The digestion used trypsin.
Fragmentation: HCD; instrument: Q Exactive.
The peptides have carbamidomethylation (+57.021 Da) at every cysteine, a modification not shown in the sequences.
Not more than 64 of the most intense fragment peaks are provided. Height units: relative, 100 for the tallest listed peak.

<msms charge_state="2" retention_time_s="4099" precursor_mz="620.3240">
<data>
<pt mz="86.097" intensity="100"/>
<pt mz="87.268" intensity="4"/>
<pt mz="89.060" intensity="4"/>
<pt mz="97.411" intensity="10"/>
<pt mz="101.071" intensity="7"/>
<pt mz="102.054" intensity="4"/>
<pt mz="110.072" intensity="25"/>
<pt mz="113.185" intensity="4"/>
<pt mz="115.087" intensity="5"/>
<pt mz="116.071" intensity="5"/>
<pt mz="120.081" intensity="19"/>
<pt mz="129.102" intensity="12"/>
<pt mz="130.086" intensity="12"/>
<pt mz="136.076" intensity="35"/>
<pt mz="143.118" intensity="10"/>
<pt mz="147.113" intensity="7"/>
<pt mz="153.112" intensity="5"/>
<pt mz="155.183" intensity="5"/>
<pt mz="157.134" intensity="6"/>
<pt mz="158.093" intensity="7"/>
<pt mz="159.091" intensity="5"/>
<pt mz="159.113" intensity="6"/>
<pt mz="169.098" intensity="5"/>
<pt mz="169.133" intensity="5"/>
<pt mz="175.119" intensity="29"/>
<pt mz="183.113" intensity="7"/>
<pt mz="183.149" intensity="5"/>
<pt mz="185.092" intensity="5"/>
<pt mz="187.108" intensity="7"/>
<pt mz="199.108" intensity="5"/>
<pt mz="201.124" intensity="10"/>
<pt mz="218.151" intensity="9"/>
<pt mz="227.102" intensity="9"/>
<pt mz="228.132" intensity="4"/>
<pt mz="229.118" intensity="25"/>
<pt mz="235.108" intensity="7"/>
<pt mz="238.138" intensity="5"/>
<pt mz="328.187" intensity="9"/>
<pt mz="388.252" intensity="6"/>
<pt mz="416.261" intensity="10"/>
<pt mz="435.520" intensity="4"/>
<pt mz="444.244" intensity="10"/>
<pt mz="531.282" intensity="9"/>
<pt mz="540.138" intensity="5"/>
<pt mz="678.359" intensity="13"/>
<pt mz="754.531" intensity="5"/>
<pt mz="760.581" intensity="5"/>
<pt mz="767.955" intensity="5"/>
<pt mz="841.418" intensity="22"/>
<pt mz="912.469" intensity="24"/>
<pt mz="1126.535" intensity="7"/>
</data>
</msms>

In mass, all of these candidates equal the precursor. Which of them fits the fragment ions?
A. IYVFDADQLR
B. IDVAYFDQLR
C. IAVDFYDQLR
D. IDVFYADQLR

Answer: B

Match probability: 0.99
Peak assignments:
  175.119 y(1)
  416.261 y(3)
  531.282 y(4)
  678.359 y(5)
  841.418 y(6)
  912.469 y(7)
  1126.535 y(9)
  229.118 b(2)
  328.187 b(3)
  158.093 y(1)-NH3
  201.124 a(2)
  235.108 internal AY
  86.097 L/I immonium
  101.071 Q immonium
  120.081 F immonium
  136.076 Y immonium